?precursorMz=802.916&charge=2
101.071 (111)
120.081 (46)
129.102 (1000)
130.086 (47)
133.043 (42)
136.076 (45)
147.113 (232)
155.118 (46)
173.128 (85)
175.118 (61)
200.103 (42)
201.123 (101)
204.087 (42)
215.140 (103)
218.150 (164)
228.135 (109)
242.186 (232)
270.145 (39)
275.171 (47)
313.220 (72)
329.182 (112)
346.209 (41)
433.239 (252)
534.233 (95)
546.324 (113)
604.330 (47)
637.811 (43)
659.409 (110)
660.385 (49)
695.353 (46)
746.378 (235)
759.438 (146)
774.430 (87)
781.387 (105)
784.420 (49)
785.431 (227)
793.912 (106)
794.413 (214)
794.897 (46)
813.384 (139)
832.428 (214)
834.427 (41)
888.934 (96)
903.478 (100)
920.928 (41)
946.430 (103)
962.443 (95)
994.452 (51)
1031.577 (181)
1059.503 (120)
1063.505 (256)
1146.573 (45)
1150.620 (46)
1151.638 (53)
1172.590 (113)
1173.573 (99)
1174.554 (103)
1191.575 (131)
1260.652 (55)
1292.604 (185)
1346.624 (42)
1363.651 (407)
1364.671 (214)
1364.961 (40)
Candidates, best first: {"LKATQC(cam)EDLLSQAK": "high"}
Molecular formula: C67H117N19O24S; Calculated mass: 1603.8240 Da; Explained intensity: 64%; Backbone bonds with an ion: 13 of 13; Measured neutral mass: 1603.817 Da
Peaks accounted for: y1 (147.113) | y2 (218.150) | y3 (346.209) | y4 (433.239) | y5 (546.324) | y6 (659.409) | y7 (774.430) | y8 (903.478) | y9 (1063.505) | y10 (1191.575) | y11 (1292.604) | y12 (1363.651) | y13 2+ (746.378) | b2 (242.186) | b3 (313.220) | b8 (946.430) | b9 (1059.503) | b10 (1172.590) | y1-H2O (129.102) | y1-NH3 (130.086) | y2-NH3 (201.123) | y3-NH3 (329.182) | y11-H2O 2+ (637.811) | y12-NH3 (1346.624) | b7-H2O (813.384) | p-H2O 2+ (793.912) | p-NH3 2+ (794.413) | internal-QA (200.103) | immonium Q (101.071) | immonium C(cam) (133.043)

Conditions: Sample organism: Homo sapiens. Experimental condition: material: cell line; strain: PEO4. Digestion of the proteins employed trypsin. Spectra were acquired by HCD fragmentation.